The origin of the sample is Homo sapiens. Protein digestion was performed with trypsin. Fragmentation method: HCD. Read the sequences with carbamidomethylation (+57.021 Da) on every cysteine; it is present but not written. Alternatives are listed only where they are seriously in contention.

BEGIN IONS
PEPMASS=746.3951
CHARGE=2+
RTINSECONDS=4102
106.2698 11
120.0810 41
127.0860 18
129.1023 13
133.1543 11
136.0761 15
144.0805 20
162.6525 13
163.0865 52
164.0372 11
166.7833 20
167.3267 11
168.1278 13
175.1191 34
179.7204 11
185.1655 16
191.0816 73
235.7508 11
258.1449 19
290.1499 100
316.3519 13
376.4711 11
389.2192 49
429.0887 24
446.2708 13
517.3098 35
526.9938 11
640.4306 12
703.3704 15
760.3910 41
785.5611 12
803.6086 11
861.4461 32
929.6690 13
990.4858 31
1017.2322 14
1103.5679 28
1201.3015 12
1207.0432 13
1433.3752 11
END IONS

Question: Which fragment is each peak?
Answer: 175.1191: y1, 446.2708: y4, 517.3098: y5, 703.3704: y7, 760.3910: y8, 861.4461: y9, 990.4858: y10, 1103.5679: y11, 191.0816: b1, 290.1499: b2, 389.2192: b3, 163.0865: a1, 120.0810: immonium F

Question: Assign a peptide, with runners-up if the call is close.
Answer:
1) (carb)-FVVLETGGEAGITR, 99%

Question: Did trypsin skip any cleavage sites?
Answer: None.